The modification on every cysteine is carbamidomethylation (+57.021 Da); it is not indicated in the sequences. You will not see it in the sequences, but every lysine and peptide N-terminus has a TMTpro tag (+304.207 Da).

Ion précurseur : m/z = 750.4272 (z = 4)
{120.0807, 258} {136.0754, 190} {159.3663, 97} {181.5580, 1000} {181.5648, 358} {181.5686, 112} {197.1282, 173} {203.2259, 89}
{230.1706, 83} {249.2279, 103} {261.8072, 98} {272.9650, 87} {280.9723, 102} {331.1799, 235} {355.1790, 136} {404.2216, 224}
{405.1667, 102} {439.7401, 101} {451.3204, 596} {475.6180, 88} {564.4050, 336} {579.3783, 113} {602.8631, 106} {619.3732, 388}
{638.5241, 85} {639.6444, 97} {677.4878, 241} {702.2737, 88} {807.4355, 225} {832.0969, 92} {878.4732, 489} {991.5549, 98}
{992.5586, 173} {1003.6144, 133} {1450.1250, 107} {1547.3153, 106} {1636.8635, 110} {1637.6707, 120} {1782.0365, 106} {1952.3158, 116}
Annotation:
- y1 +K, 451.3204
- y2 +I, 564.4050
- y3 +I, 677.4878
- y5 +YY, 1003.6144
- b3 +NSL, 619.3732
- b5 +MG, 807.4355
- b6 +A, 878.4732
- b7 +L, 991.5549
- immonium F, 120.0807
- immonium Y, 136.0754
Possible sequences:
1. NSLMGALCGFGPLIFIYYIIK [good]
Modified residues: only the fixed ones; Formula: C131[13C]14H226N26[15N]4O33S2; Calculated monoisotopic mass: 2997.6721 Da; Mass error: +2.5 ppm; Share of listed intensity explained: 39%; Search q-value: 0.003; From protein: NADH dehydrogenase [ubiquinone] 1 beta subcomplex subunit 4 (NDUFB4, O95168); Observed mass: 2997.680 Da

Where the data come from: The sample originates from Homo sapiens. HEK293T lysate (10–20 µg) treated with compounds (50 µM, 1 h), DBIA probe labelling, SP3 one-pot digestion (Lys-C/trypsin), TMT 18-plex labelling, streptavidin enrichment of probe-labelled cysteine peptides, fractionation, Orbitrap Eclipse LC-MS/MS. The sample: strain: HEK293T; material: cell lysate; extract: DBIA-labelled cysteine peptides, streptavidin enrichment. The proteins underwent trypsin digestion. Instrument and fragmentation method: Orbitrap Eclipse, HCD.